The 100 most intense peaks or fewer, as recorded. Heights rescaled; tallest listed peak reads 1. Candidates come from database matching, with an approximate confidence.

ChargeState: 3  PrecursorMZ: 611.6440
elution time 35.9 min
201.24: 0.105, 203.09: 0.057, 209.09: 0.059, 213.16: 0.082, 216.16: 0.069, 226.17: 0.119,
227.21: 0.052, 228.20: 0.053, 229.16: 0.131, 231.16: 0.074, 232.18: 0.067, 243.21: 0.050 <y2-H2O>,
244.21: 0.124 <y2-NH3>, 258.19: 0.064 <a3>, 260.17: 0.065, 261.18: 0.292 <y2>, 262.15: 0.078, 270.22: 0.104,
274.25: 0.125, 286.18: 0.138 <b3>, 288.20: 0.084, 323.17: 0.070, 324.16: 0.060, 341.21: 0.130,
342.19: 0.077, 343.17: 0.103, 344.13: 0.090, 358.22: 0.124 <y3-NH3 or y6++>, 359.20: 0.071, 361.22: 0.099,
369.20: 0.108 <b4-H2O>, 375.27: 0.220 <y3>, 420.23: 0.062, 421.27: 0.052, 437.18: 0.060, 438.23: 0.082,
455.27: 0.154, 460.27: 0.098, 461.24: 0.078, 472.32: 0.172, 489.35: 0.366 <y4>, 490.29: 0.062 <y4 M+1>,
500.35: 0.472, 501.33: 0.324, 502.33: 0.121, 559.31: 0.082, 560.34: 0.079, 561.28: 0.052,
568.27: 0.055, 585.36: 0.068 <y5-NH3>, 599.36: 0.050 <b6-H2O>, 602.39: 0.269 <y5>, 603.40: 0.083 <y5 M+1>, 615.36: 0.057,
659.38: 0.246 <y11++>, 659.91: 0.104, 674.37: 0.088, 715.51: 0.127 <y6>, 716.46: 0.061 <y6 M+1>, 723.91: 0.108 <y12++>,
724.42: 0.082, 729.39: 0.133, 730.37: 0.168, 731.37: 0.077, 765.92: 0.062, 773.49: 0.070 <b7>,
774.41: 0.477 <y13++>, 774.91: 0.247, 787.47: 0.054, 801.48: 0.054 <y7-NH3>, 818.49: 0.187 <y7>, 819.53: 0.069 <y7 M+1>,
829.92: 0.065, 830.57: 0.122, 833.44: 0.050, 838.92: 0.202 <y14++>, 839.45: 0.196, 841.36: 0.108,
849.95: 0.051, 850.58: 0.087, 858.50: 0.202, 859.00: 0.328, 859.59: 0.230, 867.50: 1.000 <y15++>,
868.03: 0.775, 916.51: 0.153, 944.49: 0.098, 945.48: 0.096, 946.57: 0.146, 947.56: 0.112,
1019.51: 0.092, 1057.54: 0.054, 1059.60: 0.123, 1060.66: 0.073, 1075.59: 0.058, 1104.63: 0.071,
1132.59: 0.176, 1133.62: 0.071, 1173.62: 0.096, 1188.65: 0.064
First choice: VGETETRLECLLNNNK
How sure: near certain
Mods: none | Chemical formula: C75H129N23O28S | Intensity explained: 35% | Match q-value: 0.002 | From protein: DDB1- and CUL4-associated factor 7 (DCAF7, P61962) | Residues: 100-115 | Taxon: Homo sapiens | Observed mass: 1831.910 Da | Order not fixed by the main ion series: T6-R7, L8-E9, N15-K16

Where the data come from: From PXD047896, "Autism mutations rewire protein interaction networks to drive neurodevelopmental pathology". The sample is from Homo sapiens. Strep-tag affinity purification on MagStrep beads (KingFisher), on-bead reduction, alkylation and trypsin digestion, C18 desalting; NPC lysates processed by SP3 with Lys-C/trypsin; label-free LC-MS/MS on Orbitrap Fusion Lumos. Recorded for this sample: method: Orbitrap Fusion Lumos, label-free. Digestion was done with trypsin. Fragmented using HCD. Fragment tolerance: 0.5 m/z.